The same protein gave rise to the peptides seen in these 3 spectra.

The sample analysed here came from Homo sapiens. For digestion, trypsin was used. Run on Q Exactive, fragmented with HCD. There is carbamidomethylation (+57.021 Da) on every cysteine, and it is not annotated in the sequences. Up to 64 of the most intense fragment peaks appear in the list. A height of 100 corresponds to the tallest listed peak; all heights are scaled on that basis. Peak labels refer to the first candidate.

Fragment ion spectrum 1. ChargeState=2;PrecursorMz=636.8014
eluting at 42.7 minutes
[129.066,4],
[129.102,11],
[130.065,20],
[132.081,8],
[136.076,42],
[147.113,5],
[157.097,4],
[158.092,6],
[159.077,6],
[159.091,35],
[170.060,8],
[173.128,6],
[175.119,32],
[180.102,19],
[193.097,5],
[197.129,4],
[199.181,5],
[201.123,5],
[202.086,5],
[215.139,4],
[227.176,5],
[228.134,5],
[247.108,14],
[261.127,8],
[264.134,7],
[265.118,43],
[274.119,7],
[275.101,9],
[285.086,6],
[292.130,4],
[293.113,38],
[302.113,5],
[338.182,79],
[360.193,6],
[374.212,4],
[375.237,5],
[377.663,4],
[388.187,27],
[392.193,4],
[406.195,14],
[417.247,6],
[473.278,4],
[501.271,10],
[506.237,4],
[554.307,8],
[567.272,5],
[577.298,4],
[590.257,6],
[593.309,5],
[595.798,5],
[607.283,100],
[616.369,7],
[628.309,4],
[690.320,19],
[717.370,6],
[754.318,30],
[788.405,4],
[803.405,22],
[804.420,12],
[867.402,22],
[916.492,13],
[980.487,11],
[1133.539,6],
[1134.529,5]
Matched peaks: 175.119 -> y1 +R, 338.182 -> y2 +Y, 607.283 -> y5 +PGD, 754.318 -> y6 +M[Oxidation], 377.663 -> y6^2+, 867.402 -> y7 +L, 980.487 -> y8 +L, 293.113 -> b2 +Q[Deamidated]Y, 406.195 -> b3 +L, 158.092 -> y1-NH3, 590.257 -> y5-NH3, 690.320 -> y6-CH4SO, 803.405 -> y7-CH4SO, 916.492 -> y8-CH4SO, 275.101 -> b2-H2O, 388.187 -> b3-H2O, 501.271 -> b4-H2O, 265.118 -> a2, 199.181 -> int LL-CO, 227.176 -> int LL, 261.127 -> int LM[Oxidation], 374.212 -> int LLM[Oxidation], 136.076 -> imm(Y)
Potential peptides:
1) Q[Deamidated]YLLM[Oxidation]PGDYR, probability 98%

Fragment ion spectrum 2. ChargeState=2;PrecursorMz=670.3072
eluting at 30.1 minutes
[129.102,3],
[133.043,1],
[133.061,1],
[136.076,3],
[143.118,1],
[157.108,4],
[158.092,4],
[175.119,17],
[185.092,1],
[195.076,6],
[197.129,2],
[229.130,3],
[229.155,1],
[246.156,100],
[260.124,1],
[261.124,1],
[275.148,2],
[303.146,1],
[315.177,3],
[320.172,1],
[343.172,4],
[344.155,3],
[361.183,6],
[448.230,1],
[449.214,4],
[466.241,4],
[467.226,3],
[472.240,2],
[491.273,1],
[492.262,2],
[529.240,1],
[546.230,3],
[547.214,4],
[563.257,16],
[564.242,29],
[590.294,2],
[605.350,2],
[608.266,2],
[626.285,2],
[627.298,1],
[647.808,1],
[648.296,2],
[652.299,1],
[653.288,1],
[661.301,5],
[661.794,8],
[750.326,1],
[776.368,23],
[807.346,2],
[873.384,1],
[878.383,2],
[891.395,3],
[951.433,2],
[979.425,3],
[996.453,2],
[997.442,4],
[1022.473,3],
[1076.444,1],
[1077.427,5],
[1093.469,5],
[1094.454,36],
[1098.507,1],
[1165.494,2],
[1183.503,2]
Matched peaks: 175.119 -> y1 +R, 246.156 -> y2 +A, 361.183 -> y3 +N[Deamidated], 590.294 -> y6 +GAT, 776.368 -> y7 +W, 891.395 -> y8 +D, 1183.503 -> y10 +YQ[Deamidated], 320.172 -> b2 +RY, 449.214 -> b3 +Q[Deamidated], 564.242 -> b4 +D, 750.326 -> b5 +W, 807.346 -> b6 +G, 878.383 -> b7 +A, 979.425 -> b8 +T, 1094.454 -> b9 +N[Deamidated], 1165.494 -> b10 +A, 157.108 -> y1-H2O, 158.092 -> y1-NH3, 229.130 -> y2-NH3, 343.172 -> y3-H2O, 344.155 -> y3-NH3, 873.384 -> y8-H2O, 303.146 -> b2-NH3, 546.230 -> b4-H2O, 547.214 -> b4-NH3, 1076.444 -> b9-H2O, 1077.427 -> b9-NH3, 951.433 -> a8, 661.301 -> p-H2O^2+, 661.794 -> p-NH3^2+, 136.076 -> imm(Y)
Potential peptides:
1) RYQ[Deamidated]DWGATN[Deamidated]AR, probability 99%

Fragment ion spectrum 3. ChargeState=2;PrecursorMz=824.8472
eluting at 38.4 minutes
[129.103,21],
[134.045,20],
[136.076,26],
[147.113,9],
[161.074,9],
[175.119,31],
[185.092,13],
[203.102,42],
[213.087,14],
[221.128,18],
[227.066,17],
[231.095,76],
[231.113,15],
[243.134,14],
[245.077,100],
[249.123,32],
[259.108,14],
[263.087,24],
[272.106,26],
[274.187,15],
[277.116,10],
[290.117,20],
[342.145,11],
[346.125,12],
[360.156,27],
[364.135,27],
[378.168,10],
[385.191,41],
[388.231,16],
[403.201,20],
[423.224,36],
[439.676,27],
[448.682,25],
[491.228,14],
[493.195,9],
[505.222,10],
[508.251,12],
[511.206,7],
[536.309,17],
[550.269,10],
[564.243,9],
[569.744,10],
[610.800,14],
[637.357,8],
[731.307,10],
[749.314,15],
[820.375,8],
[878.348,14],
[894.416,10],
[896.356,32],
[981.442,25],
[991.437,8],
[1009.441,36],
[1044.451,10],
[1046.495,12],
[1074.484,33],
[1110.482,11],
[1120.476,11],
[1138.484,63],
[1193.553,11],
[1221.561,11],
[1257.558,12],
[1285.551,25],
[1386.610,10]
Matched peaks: 134.045 -> y1 +D, 263.087 -> y2 +E, 364.135 -> y3 +T, 511.206 -> y4 +F, 245.077 -> b2 +ED, 564.243 -> b4 +YR, 749.314 -> b6 +GQ, 896.356 -> b7 +M[Oxidation], 448.682 -> b7^2+, 1009.441 -> b8 +I, 505.222 -> b8^2+, 1138.484 -> b9 +E, 569.744 -> b9^2+, 1285.551 -> b10 +F, 1386.610 -> b11 +T, 346.125 -> y3-H2O, 493.195 -> y4-H2O, 227.066 -> b2-H2O, 731.307 -> b6-H2O, 878.348 -> b7-H2O, 439.676 -> b7-H2O^2+, 991.437 -> b8-H2O, 1074.484 -> b9-CH4SO, 1120.476 -> b9-H2O, 1221.561 -> b10-CH4SO, 981.442 -> a8, 1110.482 -> a9, 1257.558 -> a10, 203.102 -> int TE-CO, 213.087 -> int TE-H2O, 221.128 -> int FT-CO, 231.095 -> int TE, 231.113 -> int FT-H2O, 243.134 -> int IE, 249.123 -> int FT, 259.108 -> int EF-H2O, 277.116 -> int EF, 360.156 -> int EFT-H2O, 378.168 -> int EFT, 136.076 -> imm(Y)
Potential peptides:
1) EDYRGQM[Oxidation]IEFTED, probability 99%

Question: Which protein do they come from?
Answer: Gamma-crystallin D (CRYGD, P07320).

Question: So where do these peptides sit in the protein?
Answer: EDYRGQMIEFTED (96-108), QYLLMPGDYR (143-152), RYQDWGATNAR (153-163).

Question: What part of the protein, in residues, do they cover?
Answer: Of 174 residues, they cover 34 (20%).